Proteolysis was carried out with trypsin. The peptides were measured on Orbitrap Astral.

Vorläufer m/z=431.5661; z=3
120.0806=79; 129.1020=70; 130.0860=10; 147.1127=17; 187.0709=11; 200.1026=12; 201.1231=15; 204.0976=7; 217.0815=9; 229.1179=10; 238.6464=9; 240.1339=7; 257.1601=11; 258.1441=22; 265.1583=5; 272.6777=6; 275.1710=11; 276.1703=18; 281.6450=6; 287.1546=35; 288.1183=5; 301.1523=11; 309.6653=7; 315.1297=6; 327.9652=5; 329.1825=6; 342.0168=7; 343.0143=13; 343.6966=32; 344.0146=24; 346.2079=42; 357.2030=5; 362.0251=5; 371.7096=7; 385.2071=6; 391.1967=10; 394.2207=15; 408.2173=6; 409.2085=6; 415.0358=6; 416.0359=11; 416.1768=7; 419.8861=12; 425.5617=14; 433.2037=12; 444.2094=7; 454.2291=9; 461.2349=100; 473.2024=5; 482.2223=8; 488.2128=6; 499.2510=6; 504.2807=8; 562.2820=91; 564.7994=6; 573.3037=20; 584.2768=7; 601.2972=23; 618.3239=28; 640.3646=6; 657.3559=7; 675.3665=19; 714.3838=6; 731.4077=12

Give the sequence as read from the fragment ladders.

Since the precursor at m/z 431.5661 has charge 3+, its neutral mass is 1291.676 Da.

The y-ion series, read from the C-terminus, with a start of 19.018 (water plus a proton):
y1 147.1127: +128.0949 = K
y2 275.1710: +128.0583 = Q
y3 346.2079: +71.0369 = A
y4 461.2349: +115.0270 = D
y5 562.2820: +101.0471 = T
y6 675.3665: +113.0845 = L/I
Step from the final y ion to the whole peptide (MH+): 617.32 = a gap that this step does not resolve

b ladder, starting at 1.007 for a proton, read from the N-terminus:
b2 276.1703: +275.1630 = perhaps F + K (order unknown)
b3 391.1967: +115.0264 = D
b4 504.2807: +113.0840 = L/I
b5 618.3239: +114.0432 = N
b6 731.4077: +113.0838 = L/I

From these steps alone: <275.1630>DLNLTDAQK. L stands for leucine or isoleucine, which have the same mass.

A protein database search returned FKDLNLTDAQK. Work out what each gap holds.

FK accounts for the 275.1630 gap (calc. 275.163).
Total: 1291.677 Da calculated, 1291.676 Da from the precursor.

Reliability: 99%
What each peak is:
| m/z | ion |
|---|---|
| 461.23 | y4 |
| 562.28 | y5 |
| 120.08 | imm(F) |
| 129.10 | y1-H2O |
| 346.21 | y3 |
| 618.32 | b5 |
| 601.30 | b5-NH3 |
| 258.14 | y2-NH3 |
| 675.37 | y6 |
| 276.17 | b2 |
| 147.11 | y1 |
| 201.12 | int DL-CO |
| 425.56 | precursor-H2O 3+ |
| 731.41 | b6 |
| 200.10 | int AQ |
| 275.17 | y2 |
| 301.15 | b5-NH3 2+ |
| 257.16 | y2-H2O |
| 187.07 | int DA |
| 391.20 | b3 |
| 229.12 | int DL |
| 130.09 | y1-NH3 |
| 217.08 | int TD |
| 504.28 | b4 |
| 444.21 | y4-NH3 |
| 309.67 | b5 2+ |
| 416.18 | int TDAQ |
| 657.36 | y6-H2O |
| 714.38 | b6-NH3 |
| 329.18 | y3-NH3 |
| 564.80 | y10-NH3 2+ |
| 315.13 | int DAQ |
| 408.22 | b7-NH3 2+ |
| 281.65 | y5 2+ |
| 288.12 | int TDA |
| 357.20 | b6-H2O 2+ |